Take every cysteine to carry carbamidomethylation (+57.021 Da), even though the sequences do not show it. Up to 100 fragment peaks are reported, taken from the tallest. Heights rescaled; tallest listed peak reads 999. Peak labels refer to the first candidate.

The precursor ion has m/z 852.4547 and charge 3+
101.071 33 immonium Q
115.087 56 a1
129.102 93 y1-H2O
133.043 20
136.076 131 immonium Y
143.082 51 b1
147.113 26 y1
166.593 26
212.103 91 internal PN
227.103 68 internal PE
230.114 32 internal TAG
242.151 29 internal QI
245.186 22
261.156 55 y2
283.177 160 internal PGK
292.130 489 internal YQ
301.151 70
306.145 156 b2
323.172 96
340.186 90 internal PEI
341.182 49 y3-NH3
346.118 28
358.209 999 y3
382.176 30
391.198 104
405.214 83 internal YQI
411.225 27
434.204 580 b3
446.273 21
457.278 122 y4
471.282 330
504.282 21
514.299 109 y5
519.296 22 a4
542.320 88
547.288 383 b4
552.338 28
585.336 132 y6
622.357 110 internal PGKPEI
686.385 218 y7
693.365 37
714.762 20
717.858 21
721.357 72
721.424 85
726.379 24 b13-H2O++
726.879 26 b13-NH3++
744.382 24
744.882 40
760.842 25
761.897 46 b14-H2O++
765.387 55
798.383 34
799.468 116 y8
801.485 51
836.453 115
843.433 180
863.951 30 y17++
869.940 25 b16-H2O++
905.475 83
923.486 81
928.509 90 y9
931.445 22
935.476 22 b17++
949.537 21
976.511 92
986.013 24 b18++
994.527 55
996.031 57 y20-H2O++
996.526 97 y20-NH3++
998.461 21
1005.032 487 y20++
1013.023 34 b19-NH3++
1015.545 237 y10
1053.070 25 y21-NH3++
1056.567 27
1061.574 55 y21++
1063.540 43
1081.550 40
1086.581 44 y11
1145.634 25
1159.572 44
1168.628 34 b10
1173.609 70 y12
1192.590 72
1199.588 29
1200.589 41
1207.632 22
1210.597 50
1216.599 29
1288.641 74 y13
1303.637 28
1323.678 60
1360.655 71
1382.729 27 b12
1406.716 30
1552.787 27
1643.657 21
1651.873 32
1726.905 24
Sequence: [Carbamyl]-VYQIPGKPEIVDSASELTAGVPNK
Estimated probability: 0.99
Mods: carbamylation on the N-terminus | Protein's organism: Homo sapiens | Neutral mass: 2554.342 Da

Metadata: The sample material stems from Homo sapiens. Conditions of this sample: clinical group: histologically normal; time: adult; material: lung; extract: basic reversed-phase peptide fractionation; method: basic reversed-phase fractionation, LTQ Orbitrap Velos; fraction: 20. The proteins underwent trypsin digestion. Dissociation method: HCD.